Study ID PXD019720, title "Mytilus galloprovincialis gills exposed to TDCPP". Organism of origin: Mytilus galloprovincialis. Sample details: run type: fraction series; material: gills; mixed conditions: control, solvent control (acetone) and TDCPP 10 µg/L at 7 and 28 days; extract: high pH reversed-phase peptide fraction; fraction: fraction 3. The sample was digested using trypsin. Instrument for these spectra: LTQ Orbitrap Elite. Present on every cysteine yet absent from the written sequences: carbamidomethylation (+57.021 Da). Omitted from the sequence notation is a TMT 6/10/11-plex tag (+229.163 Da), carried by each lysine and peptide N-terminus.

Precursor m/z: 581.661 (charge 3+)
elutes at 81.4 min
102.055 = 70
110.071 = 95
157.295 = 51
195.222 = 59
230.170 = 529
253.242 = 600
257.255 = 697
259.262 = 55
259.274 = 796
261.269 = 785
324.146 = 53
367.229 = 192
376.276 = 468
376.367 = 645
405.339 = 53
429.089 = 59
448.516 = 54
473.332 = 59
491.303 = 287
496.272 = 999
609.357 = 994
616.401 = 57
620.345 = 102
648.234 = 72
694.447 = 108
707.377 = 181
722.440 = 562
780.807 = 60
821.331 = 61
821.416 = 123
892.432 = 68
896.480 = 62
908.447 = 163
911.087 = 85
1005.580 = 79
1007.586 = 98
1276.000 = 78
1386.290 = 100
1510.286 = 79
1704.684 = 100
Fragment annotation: 376.276 is y1 | 491.303 is y2 | 620.345 is y3 | 707.377 is y4 | 821.416 is y5 | 908.447 is y6 | 367.229 is b1 | 496.272 is b2 | 609.357 is b3 | 722.440 is b4 | 694.447 is a4 | 102.055 is immonium E | 110.071 is immonium H | 230.170 is intact tag
Sequence: HELILSNSEDK (very high)
Calculated monoisotopic mass: 1741.9616 Da
Intensity explained: 50%
Bond coverage: 10 of 10
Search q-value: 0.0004
Protein match: Coatomer subunit alpha (MGAL_10B085042, A0A8B6EAM9)
Taxon: Mytilus galloprovincialis
Residues the ladder does not order: none